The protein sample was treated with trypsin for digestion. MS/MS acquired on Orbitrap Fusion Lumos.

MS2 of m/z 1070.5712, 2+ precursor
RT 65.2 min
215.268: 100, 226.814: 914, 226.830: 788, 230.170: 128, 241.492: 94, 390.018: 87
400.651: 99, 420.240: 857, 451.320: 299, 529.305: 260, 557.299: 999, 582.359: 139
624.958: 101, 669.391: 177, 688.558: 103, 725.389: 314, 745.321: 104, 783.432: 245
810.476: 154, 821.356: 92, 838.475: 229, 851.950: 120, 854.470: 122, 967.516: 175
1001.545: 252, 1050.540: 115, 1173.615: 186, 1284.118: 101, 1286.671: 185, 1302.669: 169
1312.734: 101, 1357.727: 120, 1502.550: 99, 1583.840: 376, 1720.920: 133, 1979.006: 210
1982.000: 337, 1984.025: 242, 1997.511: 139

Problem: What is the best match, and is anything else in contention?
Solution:
  (+304.21)-DHPAIETAFANSMK(+304.21) (near certain)

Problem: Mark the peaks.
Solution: {"420.24": "b1", "451.32": "y1", "529.31": "a2", "557.30": "b2", "582.36": "y2", "669.39": "y3", "725.39": "b4", "783.43": "y4", "810.48": "a5", "838.48": "b5", "851.95": "y13-H2O(2+)", "854.47": "y5", "967.52": "b6", "1001.55": "y6", "1173.62": "y8", "1286.67": "b9", "1302.67": "y9", "1583.84": "y12"}

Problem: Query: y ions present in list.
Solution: y1, y2, y3, y4, y5, y6, y8, y9 and y12.